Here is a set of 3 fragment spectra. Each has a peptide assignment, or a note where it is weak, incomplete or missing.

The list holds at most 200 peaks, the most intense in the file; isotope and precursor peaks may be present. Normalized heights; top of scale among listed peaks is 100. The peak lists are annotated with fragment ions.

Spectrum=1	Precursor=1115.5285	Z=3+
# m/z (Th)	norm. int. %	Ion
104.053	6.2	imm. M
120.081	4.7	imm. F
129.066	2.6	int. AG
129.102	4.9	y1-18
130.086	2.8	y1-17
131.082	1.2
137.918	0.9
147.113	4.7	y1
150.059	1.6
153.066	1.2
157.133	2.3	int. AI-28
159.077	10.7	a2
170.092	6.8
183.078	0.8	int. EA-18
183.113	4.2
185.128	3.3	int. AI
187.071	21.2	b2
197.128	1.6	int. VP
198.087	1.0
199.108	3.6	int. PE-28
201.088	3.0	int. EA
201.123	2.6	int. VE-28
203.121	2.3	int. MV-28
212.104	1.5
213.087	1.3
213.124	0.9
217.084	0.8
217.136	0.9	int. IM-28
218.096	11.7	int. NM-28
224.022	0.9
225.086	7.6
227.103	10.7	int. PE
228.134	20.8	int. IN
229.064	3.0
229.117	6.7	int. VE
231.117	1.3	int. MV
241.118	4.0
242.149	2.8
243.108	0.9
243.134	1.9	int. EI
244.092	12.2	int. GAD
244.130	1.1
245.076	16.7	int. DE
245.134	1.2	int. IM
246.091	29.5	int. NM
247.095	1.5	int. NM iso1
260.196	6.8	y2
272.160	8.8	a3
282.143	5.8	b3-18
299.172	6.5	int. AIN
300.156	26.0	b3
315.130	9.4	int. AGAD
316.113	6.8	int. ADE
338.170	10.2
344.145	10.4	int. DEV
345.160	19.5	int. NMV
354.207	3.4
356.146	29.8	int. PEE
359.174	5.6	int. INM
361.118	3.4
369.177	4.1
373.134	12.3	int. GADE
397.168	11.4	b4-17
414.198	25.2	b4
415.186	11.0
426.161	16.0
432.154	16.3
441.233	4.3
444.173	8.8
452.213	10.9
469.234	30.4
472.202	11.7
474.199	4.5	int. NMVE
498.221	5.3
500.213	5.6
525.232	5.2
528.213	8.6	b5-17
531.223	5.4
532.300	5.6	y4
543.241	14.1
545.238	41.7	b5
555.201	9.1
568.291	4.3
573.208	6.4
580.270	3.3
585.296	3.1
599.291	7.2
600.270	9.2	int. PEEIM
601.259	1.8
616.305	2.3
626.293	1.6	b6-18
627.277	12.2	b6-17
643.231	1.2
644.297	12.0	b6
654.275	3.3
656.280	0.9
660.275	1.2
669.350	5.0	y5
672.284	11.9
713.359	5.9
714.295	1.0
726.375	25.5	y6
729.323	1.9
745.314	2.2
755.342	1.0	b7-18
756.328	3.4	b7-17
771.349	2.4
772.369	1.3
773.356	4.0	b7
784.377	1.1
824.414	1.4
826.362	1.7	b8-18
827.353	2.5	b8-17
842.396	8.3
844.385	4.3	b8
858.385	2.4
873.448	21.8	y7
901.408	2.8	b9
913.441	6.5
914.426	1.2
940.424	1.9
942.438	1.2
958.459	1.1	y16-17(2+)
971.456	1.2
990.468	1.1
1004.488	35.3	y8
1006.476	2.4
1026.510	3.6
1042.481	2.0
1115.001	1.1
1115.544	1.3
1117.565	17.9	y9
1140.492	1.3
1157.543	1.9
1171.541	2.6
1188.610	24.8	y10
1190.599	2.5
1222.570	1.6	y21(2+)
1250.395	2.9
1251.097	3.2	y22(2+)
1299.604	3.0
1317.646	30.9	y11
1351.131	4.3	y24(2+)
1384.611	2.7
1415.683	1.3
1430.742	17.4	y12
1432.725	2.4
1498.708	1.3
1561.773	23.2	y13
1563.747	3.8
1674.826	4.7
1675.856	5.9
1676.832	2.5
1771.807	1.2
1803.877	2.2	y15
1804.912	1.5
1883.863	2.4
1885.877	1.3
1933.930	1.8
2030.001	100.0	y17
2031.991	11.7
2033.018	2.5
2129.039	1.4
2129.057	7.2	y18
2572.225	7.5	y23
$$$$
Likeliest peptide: DAINMVEAGADEVPEEIMLEAIMFGHE[+14.0157]EIK
Confidence: 0.45
Runners-up: DAINMVEAGADEVPEEIMLEAIMFGHEE[+14.0157]IK [0.45]
The peaks do not settle the modification site.
Protein's organism: Bacillus subtilis

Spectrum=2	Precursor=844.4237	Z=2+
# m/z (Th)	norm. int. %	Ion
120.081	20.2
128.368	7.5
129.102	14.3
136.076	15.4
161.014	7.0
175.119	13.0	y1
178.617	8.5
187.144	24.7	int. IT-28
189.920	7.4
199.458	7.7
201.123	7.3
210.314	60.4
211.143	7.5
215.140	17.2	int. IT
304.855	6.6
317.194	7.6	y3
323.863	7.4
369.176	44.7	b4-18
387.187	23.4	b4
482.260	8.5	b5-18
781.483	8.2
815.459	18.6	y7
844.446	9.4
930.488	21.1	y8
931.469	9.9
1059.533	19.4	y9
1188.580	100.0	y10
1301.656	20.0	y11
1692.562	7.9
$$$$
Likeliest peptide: GDITIEEDLIE[+14.0157]EAAR
Confidence: 0.45
Runners-up: GDITIEEDLIEE[+14.0157]AAR [0.45]
The peaks do not settle the modification site.
Protein's organism: Bacillus subtilis

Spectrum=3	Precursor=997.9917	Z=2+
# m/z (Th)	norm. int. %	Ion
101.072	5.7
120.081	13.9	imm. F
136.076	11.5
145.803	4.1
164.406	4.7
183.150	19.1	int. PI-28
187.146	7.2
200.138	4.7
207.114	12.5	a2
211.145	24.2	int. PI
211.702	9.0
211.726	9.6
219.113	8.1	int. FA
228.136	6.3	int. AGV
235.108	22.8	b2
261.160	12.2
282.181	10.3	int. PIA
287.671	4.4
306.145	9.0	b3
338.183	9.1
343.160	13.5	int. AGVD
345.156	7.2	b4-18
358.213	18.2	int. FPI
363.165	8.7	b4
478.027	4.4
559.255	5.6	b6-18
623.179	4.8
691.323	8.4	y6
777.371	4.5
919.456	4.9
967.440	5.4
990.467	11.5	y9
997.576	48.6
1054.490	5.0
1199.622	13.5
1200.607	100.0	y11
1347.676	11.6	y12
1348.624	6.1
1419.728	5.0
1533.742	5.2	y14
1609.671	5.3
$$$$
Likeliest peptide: SFAGVDAFPIALN[+0.9840]TNDVDK
Confidence: 0.85
Runners-up: none
Protein's organism: Bacillus subtilis

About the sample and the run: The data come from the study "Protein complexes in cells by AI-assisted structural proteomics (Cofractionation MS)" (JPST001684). The sample analysed here came from Bacillus subtilis subsp. subtilis str. 168. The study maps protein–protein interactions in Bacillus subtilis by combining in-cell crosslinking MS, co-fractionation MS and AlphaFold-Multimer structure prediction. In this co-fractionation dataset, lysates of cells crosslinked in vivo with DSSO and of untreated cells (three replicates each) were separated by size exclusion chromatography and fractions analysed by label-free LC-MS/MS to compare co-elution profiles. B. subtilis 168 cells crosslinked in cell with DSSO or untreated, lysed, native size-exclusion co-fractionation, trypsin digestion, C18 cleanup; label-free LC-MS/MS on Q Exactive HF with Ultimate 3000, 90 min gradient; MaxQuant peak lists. Protein cleavage by trypsin.